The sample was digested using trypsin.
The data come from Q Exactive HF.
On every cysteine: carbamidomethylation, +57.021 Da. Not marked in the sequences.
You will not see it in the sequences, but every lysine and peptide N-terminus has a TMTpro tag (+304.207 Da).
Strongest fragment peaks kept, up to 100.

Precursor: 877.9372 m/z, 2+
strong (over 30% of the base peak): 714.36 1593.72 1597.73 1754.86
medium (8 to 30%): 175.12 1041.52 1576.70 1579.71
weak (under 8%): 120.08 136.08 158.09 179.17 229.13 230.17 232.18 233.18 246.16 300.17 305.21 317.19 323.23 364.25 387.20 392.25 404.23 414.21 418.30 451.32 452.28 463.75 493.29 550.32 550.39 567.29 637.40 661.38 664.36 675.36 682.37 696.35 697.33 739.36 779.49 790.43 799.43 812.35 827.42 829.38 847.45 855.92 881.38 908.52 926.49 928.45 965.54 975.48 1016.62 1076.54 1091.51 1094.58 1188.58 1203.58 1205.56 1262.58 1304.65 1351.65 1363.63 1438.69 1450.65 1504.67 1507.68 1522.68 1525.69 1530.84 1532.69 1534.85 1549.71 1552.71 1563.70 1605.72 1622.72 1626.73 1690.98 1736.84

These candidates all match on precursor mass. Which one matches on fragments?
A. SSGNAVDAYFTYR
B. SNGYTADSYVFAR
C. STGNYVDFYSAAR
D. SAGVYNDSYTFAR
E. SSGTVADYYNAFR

Answer: C
Matched b and y ions by option: 3 for A, 6 for B, 22 for C, 4 for D and 3 for E.

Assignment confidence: 99%
What each peak is: 175.12 y1 | 246.16 y2 | 317.19 y3 | 404.23 y4 | 567.29 y5 | 714.36 y6 | 829.38 y7 | 928.45 y8 | 1091.51 y9 | 1205.56 y10 | 1262.58 y11 | 1363.63 y12 | 392.25 b1 | 493.29 b2 | 550.32 b3 | 664.36 b4 | 827.42 b5 | 926.49 b6 | 1041.52 b7 | 1188.58 b8 | 1351.65 b9 | 1438.69 b10 | 158.09 y1-NH3 | 229.13 y2-NH3 | 300.17 y3-NH3 | 387.20 y4-NH3 | 696.35 y6-H2O | 697.33 y6-NH3 | 812.35 y7-NH3 | 364.25 a1 | 799.43 a5 | 1754.86 precursor | 120.08 immonium F | 136.08 immonium Y | 305.21 intact tag